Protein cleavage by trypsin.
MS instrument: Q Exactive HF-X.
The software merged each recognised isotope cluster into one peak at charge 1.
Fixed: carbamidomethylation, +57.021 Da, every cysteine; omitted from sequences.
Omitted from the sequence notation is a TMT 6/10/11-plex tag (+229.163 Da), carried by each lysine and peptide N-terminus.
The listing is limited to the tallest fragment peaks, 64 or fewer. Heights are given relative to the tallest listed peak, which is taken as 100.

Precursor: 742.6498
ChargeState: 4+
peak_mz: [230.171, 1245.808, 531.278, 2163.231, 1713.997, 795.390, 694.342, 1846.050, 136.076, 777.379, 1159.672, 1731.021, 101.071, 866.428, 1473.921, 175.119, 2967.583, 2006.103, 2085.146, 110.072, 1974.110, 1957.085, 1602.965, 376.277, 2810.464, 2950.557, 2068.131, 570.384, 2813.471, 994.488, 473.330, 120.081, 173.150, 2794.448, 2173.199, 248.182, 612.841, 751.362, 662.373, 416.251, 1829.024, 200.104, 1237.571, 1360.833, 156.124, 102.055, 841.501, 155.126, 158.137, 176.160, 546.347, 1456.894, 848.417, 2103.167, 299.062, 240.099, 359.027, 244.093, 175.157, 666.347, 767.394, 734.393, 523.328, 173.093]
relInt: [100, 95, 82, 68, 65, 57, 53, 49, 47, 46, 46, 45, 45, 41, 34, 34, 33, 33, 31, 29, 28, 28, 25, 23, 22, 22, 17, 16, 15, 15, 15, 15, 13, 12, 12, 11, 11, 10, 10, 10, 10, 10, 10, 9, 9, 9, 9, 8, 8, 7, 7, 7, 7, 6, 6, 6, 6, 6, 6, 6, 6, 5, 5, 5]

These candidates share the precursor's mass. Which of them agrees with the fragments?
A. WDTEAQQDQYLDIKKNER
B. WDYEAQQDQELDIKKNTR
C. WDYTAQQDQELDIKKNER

Answer C: WDYTAQQDQELDIKKNER. b and y ions with a match: 6 for A, 4 for B and 16 for C.

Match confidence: firm, 99%
Fragment matches: 101.071 imm(Q), 102.055 imm(E), 136.076 imm(Y), 173.093 int. TA, 175.119 y1, 200.104 int. AQ, 230.171 intact tag, 244.093 int. QD, 416.251 b1, 531.278 b2, 666.347 a3, 694.342 b3, 767.394 a4, 777.379 b4-H2O, 795.390 b4, 848.417 b5-H2O, 866.428 b5, 994.488 b6, 1237.571 b8, 1245.808 y6, 1360.833 y7, 1456.894 y8-NH3, 1473.921 y8, 1602.965 y9, 1713.997 y10-NH3, 1731.021 y10, 1829.024 y11-NH3, 1846.050 y11, 1957.085 y12-NH3, 1974.110 y12, 2085.146 y13-NH3, 2173.199 y14, 2967.583 prec